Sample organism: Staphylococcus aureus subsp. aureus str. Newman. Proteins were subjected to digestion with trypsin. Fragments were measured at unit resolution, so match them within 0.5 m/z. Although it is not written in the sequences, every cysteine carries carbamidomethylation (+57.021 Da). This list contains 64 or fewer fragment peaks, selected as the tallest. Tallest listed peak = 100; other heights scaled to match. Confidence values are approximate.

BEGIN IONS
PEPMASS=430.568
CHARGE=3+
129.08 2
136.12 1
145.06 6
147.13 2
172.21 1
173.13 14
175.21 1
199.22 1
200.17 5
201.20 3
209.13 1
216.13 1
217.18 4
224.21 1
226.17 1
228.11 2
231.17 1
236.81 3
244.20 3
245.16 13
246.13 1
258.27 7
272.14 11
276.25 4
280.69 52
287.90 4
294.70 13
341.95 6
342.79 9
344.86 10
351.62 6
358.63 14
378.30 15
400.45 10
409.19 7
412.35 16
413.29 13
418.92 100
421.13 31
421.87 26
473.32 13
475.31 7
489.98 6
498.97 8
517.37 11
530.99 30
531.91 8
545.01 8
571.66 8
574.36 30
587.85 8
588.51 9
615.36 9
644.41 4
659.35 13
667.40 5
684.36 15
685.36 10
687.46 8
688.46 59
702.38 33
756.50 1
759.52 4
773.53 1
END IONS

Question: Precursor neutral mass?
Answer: 1288.682 Da, obtained as 3 × (m/z − 1.00728).

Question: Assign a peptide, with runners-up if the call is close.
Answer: FKQIAQTYYK 99%

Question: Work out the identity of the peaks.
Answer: 129.08 (y(1)-H2O+), 136.12 (imm Y), 258.27 (b(2)-H2O+), 276.25 (b(2)+), 287.90 (y(4)++), 294.70 (b(5)++), 342.79 (y(5)-H2O++), 358.63 (b(6)++), 378.30 (y(6)-H2O++), 400.45 (b(7)-H2O++), 473.32 (y(3)+), 498.97 (y(8)-H2O++), 517.37 (b(4)+), 574.36 (y(4)+), 588.51 (b(5)+), 684.36 (y(5)-H2O+), 702.38 (y(5)+)

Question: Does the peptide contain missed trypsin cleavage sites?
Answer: 1; cleavage was missed after K2.